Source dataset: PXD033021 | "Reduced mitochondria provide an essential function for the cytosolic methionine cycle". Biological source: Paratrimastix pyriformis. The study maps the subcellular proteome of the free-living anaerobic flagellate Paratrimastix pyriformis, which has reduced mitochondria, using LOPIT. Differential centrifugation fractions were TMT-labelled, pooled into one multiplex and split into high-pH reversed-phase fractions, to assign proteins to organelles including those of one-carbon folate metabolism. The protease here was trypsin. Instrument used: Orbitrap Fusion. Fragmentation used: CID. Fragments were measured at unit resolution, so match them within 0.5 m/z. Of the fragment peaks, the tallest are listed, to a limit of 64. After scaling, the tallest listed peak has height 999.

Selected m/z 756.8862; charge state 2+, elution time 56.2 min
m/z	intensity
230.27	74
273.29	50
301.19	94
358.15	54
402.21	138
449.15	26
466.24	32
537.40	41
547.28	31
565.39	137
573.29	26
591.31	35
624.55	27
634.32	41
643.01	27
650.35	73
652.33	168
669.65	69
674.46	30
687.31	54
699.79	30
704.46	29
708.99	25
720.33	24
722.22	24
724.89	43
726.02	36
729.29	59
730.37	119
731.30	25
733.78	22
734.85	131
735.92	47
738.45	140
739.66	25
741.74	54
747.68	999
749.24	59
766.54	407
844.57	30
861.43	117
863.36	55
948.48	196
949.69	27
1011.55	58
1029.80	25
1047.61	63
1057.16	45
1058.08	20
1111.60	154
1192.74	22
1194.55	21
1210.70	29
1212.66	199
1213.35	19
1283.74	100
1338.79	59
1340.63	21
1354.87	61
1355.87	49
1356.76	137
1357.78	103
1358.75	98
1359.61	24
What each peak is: 466.24 y4; 650.35 y6 +PS; 861.43 y8 +NP; 948.48 y9 +S; 1111.60 y10 +Y; 1212.66 y11 +T; 301.19 b1 +(tmt)-A; 402.21 b2 +T; 565.39 b3 +Y; 652.33 b4 +S; 766.54 b5 +N; 863.36 b6 +P; 1047.61 b8 +PS; 1210.70 b9 +Y; 1338.79 b11 +GA; 729.29 y7-H2O; 730.37 y7-NH3; 844.57 y8-NH3; 1194.55 y11-H2O; 634.32 b4-H2O; 1192.74 b9-H2O; 273.29 a1; 537.40 a3; 624.55 a4; 738.45 a5; 731.30 y7-NH3+i
Putative peptide: (tmt)-ATYSNPPSYGAR [very high, 99%]
Elemental formula: C64[13C]4H102N17[15N]O21
Calculated monoisotopic mass: 1511.7571 Da
Matched intensity: 47%
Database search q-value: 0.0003
Source protein: Aspartate aminotransferase (PAPYR_930, A0ABQ8UXL7)
Measured neutral mass: 1511.758 Da